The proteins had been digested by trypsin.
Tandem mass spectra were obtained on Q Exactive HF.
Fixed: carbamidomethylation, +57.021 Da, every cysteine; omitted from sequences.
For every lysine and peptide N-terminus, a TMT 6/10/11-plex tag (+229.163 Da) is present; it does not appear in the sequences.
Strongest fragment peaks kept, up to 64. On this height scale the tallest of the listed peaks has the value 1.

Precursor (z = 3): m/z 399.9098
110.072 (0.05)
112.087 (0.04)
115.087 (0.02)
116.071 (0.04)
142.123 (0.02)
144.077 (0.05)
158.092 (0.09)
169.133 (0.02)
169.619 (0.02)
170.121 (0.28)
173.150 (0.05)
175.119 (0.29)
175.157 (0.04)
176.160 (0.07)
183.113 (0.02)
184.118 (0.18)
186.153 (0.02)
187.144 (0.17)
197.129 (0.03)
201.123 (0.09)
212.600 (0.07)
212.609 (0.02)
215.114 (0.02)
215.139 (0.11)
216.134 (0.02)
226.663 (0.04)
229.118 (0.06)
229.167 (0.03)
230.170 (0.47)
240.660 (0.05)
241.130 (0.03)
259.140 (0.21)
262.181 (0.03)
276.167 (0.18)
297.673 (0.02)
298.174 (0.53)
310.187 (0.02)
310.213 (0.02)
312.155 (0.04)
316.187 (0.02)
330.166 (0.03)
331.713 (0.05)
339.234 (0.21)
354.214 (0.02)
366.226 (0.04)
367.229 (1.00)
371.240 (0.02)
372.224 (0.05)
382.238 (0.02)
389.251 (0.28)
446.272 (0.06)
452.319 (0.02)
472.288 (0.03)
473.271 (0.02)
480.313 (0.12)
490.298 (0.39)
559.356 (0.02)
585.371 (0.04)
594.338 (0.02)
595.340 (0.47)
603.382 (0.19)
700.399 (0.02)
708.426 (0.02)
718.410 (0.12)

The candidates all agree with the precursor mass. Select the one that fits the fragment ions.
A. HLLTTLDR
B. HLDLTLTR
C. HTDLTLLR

Option B, HLDLTLTR.

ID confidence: very strong, 99%
Assigned peaks: 175.119 y1, 276.167 y2, 389.251 y3, 490.298 y4, 603.382 y5, 718.410 y6, 367.229 b1, 184.118 b1++, 480.313 b2, 240.660 b2++, 595.340 b3, 298.174 b3++, 708.426 b4, 158.092 y1-NH3, 259.140 y2-NH3, 371.240 y3-H2O, 372.224 y3-NH3, 472.288 y4-H2O, 473.271 y4-NH3, 585.371 y5-H2O, 700.399 y6-H2O, 339.234 a1, 452.319 a2, 187.144 int LT-CO, 197.129 int LT-H2O, 201.123 int LD-CO, 215.139 int LT, 229.118 int LD, 312.155 int DLT-H2O, 316.187 int TLT, 330.166 int DLT, 110.072 imm(H), 112.087 imm(R-NH3), 230.170 whole tag